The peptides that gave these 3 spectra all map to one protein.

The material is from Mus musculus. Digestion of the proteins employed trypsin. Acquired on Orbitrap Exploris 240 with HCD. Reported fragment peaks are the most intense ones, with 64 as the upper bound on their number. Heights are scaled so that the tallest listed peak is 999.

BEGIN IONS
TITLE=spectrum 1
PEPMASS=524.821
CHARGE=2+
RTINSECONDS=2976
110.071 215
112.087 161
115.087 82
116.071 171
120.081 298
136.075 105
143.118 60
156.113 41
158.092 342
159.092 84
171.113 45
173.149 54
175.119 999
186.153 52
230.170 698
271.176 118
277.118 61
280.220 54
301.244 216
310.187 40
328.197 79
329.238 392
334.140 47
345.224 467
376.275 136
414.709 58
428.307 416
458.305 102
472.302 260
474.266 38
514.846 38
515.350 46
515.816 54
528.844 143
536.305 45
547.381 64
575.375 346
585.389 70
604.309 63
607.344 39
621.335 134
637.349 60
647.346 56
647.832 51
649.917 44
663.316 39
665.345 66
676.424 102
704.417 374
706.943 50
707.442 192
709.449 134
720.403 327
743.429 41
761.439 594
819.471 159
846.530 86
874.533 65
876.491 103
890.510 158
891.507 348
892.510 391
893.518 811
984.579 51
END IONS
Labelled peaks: 175.119 [y1 +R], 345.224 [y3 +GL], 474.266 [y4 +E], 621.335 [y5 +F], 720.403 [y6 +V], 329.238 [b1 +(tmt)-V], 428.307 [b2 +V], 575.375 [b3 +F], 704.417 [b4 +E], 761.439 [b5 +G], 158.092 [y1-17], 271.176 [y2-17], 328.197 [y3-17], 604.309 [y5-17], 743.429 [b5-18], 301.244 [a1], 547.381 [a3], 676.424 [a4], 515.816 [parent-18^2+], 143.118 [GL-28 internal], 171.113 [GL internal], 277.118 [FE internal], 334.140 [FEG internal], 112.087 [R-17 immonium], 120.081 [F immonium], 230.170 [intact tag]
Putative peptide: (tmt)-VVFEGLR (0.99)

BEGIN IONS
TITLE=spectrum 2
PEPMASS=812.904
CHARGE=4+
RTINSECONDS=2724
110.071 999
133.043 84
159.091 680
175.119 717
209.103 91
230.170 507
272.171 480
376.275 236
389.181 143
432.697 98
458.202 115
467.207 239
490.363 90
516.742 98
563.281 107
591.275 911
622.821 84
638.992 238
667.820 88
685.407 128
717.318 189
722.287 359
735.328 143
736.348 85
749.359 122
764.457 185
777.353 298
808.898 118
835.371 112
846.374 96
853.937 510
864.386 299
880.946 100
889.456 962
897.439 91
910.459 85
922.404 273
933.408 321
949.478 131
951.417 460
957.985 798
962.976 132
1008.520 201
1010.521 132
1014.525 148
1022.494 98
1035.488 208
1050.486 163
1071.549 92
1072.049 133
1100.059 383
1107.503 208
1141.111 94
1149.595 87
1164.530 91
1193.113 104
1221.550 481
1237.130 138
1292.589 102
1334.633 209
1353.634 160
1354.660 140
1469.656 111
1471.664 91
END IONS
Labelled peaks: 175.119 [y1 +R], 722.287 [y6], 835.371 [y7 +I], 922.404 [y8 +S], 1035.488 [y9 +L], 1164.530 [y10 +E], 1292.589 [y11 +Q], 853.937 [y13^2+ +GK(tmt)], 889.456 [y14^2+ +A], 957.985 [y15^2+ +H], 638.992 [y15^3+], 1014.525 [y16^2+ +I], 1071.549 [y17^2+ +N], 1100.059 [y18^2+ +G], 1149.595 [y19^2+ +V], 1193.113 [y20^2+ +S], 591.275 [b4], 777.353 [b5 +W], 864.386 [b6 +S], 951.417 [b7 +S], 1050.486 [b8 +V], 1107.503 [b9 +G], 1221.550 [b10 +N], 1334.633 [b11 +I], 736.348 [b12^2+ +H], 880.946 [y14-17^2+], 949.478 [y15-17^2+], 846.374 [b6-18], 933.408 [b7-18], 563.281 [a4], 749.359 [a5], 1022.494 [a8], 209.103 [HA internal], 110.071 [H immonium], 133.043 [C(cam) immonium], 159.091 [W immonium], 230.170 [intact tag], 1072.049 [y17^2+ isotope]
Putative peptide: (tmt)-GSGC(cam)WSSVGNIHAGK(tmt)QELSIGTNC(cam)DR (0.99)

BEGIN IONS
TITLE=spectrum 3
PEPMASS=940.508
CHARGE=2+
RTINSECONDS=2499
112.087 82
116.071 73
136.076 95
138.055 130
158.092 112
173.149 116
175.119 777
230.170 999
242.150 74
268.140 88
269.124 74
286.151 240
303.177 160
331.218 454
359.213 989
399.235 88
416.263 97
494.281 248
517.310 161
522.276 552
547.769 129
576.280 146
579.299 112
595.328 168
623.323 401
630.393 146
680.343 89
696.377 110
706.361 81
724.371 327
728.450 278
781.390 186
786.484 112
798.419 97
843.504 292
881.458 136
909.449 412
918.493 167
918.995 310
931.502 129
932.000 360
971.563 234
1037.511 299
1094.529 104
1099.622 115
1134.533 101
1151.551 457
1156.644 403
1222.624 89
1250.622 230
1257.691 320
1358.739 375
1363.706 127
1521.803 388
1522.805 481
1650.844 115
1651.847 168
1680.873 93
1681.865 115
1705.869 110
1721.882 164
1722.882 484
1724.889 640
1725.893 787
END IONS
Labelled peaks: 175.119 [y1 +R], 303.177 [y2 +Q], 416.263 [y3 +L], 517.310 [y4 +T], 630.393 [y5 +L], 786.484 [y7 +GV], 843.504 [y8 +G], 971.563 [y9 +Q], 1099.622 [y10 +Q], 1156.644 [y11 +G], 1257.691 [y12 +T], 1358.739 [y13 +T], 1521.803 [y14 +Y], 359.213 [b1 +(tmt)-E], 522.276 [b2 +Y], 623.323 [b3 +T], 724.371 [b4 +T], 781.390 [b5 +G], 909.449 [b6 +Q], 1037.511 [b7 +Q], 1094.529 [b8 +G], 1151.551 [b9 +G], 1250.622 [b10 +V], 1363.706 [b11 +L], 158.092 [y1-17], 286.151 [y2-17], 399.235 [y3-17], 706.361 [b4-18], 1134.533 [b9-17], 331.218 [a1], 494.281 [a2], 595.328 [a3], 696.377 [a4], 881.458 [a6], 1222.624 [a10], 931.502 [parent-18^2+], 932.000 [parent-17^2+], 242.150 [LQ internal], 112.087 [R-17 immonium], 136.076 [Y immonium], 230.170 [intact tag], 1522.805 [y14 isotope]
Putative peptide: (tmt)-EYTTGQQGGVLTLQR (0.99)

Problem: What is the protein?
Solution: Meprin A subunit beta (Mep1b, Q61847).

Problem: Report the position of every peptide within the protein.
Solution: GSGCWSSVGNIHAGKQELSIGTNCDR (122-147), EYTTGQQGGVLTLQR (362-376), VVFEGLR (401-407).

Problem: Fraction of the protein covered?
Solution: The peptides include 48 of the 704 residues of the protein (7%).